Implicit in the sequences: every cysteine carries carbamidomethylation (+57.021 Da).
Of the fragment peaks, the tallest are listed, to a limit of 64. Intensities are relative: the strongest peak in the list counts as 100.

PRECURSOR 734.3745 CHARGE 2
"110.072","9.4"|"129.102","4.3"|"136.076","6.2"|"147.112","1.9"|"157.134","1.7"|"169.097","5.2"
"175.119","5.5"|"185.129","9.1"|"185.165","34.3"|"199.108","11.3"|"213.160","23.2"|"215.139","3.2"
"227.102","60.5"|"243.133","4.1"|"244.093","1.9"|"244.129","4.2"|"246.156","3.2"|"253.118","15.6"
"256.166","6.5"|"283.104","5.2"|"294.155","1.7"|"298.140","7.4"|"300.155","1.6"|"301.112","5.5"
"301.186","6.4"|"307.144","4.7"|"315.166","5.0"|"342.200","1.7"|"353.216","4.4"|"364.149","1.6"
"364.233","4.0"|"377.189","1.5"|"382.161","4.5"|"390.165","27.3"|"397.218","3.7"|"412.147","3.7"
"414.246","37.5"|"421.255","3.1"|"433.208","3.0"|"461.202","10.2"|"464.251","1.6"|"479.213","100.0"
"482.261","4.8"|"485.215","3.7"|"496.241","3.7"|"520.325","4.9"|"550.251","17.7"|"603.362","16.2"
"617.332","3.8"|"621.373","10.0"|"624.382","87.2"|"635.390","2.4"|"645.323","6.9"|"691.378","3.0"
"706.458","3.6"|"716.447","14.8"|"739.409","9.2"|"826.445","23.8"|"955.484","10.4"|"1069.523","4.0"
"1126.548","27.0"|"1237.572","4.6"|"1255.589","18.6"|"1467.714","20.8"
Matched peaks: 175.119 [y1 +R], 246.156 [y2 +A], 414.246 [y4 +PA], 624.382 [y6 +PL], 739.409 [y7 +D], 826.445 [y8 +S], 955.484 [y9 +E], 1069.523 [y10 +N], 1126.548 [y11 +G], 1255.589 [y12 +E], 213.160 [b2 +VL], 342.200 [b3 +E], 397.218 [y4-NH3], 1237.572 [y12-H2O], 496.241 [b5-NH3], 185.165 [a2], 283.104 [internal-EGN-H2O], 300.155 [internal-LEG], 301.112 [internal-EGN], 353.216 [internal-LPAA]
Rank 1: VLEGNESDPLPAAR
Confidence: 99%
Mods: none; Formula: C62H102N18O23; Calculated monoisotopic mass: 1466.7365 Da; Mass error: -1.4 ppm; Matched intensity: 41%; Cleavages seen: 10 of 13; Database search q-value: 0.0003; From protein: 6-phosphogluconolactonase (NEMVEDRAFT_v1g160554, A7RMK1); Residues: 209-222; Species: Nematostella vectensis; Observed mass: 1466.734 Da; Order not shown by the fragments: V1-L2, P9-L10, P11-A12

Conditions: This one is from Nematostella vectensis. The sample was digested using trypsin. Which instrument? Q Exactive. The peak lists were processed by MaxQuant, which moves fragments of known charge to their 1+ m/z.